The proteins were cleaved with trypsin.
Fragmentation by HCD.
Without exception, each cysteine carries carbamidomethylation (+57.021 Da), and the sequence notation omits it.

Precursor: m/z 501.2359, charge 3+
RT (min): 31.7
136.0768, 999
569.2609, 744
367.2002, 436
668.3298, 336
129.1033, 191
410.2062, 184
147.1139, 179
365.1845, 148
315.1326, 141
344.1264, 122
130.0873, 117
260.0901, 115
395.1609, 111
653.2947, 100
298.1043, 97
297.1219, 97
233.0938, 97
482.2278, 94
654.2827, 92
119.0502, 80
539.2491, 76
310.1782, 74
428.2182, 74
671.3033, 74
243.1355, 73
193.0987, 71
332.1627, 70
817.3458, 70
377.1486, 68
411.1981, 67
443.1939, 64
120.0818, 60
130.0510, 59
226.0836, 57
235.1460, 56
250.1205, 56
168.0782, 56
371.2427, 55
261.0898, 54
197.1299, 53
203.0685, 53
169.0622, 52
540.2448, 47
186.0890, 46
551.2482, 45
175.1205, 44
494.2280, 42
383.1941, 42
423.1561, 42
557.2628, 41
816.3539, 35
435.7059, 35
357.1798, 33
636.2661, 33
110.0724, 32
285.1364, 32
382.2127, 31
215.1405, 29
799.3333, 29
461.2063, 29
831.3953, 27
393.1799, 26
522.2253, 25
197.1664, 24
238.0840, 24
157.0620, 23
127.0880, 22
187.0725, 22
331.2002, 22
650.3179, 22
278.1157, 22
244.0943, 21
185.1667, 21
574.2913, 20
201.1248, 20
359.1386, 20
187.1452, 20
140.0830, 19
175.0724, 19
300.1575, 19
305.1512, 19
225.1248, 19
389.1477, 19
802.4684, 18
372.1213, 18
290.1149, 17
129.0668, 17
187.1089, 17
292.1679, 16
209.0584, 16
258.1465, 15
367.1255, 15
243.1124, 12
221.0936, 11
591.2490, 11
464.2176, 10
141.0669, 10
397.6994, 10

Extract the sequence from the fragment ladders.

A precursor at m/z 501.2359 with charge 3+ means a neutral mass of 1500.686 Da.

y ions, from the C-terminus, starting at water plus a proton (19.018):
y1 147.1139: +128.0961 = K
y2 310.1782: +163.0643 = Y
y3 367.2002: +57.0220 = G
y4 482.2278: +115.0276 = D
y5 569.2609: +87.0331 = S
y6 668.3298: +99.0689 = V
y7 831.3953: +163.0655 = Y
MH+ - last y ion: 670.30 = a gap, left open

From a start of one proton (1.007), the b ions read from the N-terminal end:
b2 186.0890: +185.0817 = maybe A + N, or G + Q; order not shown
b3 315.1326: +129.0436 = E
b4 428.2182: +113.0856 = L/I
b5 557.2628: +129.0446 = E
b6 671.3033: +114.0405 = N

Sequence with mass gaps: [185.0817 Da]ELENYVSDGYK. L stands for leucine or isoleucine, which have the same mass.

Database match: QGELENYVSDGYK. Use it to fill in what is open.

- QG: calculated 185.080, observed 185.0817
The whole peptide comes to 1500.673 Da, against 1500.686 measured.

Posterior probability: 0.99
Peak labels:
* 147.1139 = y1
* 310.1782 = y2
* 367.2002 = y3
* 482.2278 = y4
* 569.2609 = y5
* 285.1364 = y5++
* 668.3298 = y6
* 831.3953 = y7
* 186.0890 = b2
* 315.1326 = b3
* 428.2182 = b4
* 557.2628 = b5
* 671.3033 = b6
* 129.1033 = y1-H2O
* 130.0873 = y1-NH3
* 292.1679 = y2-H2O
* 464.2176 = y4-H2O
* 551.2482 = y5-H2O
* 650.3179 = y6-H2O
* 168.0782 = b2-H2O
* 169.0622 = b2-NH3
* 297.1219 = b3-H2O
* 298.1043 = b3-NH3
* 410.2062 = b4-H2O
* 539.2491 = b5-H2O
* 653.2947 = b6-H2O
* 654.2827 = b6-NH3
* 816.3539 = b7-H2O
* 817.3458 = b7-NH3
* 175.0724 = int SD-CO
* 187.0725 = int GE
* 187.1089 = int VS
* 193.0987 = int GY-CO
* 203.0685 = int SD
* 215.1405 = int EL-CO
* 221.0936 = int GY
* 225.1248 = int EL-H2O
* 226.0836 = int EN-H2O
* 243.1355 = int EL
* 244.0943 = int EN
* 250.1205 = int NY-CO
* 260.0901 = int SDG
* 278.1157 = int NY
* 300.1575 = int GEL
* 357.1798 = int LEN
* 423.1561 = int SDGY
* 136.0768 = imm Y